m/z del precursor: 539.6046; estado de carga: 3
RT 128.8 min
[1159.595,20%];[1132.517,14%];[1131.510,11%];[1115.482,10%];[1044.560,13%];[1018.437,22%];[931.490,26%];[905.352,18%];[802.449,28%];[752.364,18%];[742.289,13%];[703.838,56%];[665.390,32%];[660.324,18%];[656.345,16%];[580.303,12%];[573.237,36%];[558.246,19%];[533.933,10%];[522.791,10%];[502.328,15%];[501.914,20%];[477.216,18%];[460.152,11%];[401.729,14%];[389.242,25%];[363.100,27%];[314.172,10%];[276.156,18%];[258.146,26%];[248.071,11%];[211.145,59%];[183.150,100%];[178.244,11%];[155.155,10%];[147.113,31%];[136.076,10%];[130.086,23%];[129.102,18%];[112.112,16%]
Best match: [Delta:H(2)C(2)]-LASC[Carbamidomethyl]DIEHYLLEK
Confidence: 0.70
Other possibilities: none of these 0.30
Fragment matches:
a1	112.112
y1-H2O	129.102
y1-NH3	130.086
imm Y	136.076
y1	147.113
a2	183.150
b2	211.145
SC[Carbamidomethyl] internal	248.071
y2-H2O	258.146
y2	276.156
SC[Carbamidomethyl]D internal	363.100
y3	389.242
y6++	401.729
y4	502.328
y8++	522.791
precursor-NH3+++	533.933
b9++	558.246
b5	573.237
y9++	580.303
y10++	660.324
y5	665.390
y11++	703.838
y6	802.449
y7	931.490
b9	1115.482
y9	1159.595

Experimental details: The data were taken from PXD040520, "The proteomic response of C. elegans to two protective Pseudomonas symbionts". Taxon: Caenorhabditis elegans. The sample: material: whole body; genotype: wild type; treatment: Escherichia coli OP50 (control); time: 12 h post L4 (young adult); medium: peptone-free medium plates. Digestion was done with trypsin. Instrument used: Orbitrap Fusion Lumos. Fragmentation used: HCD.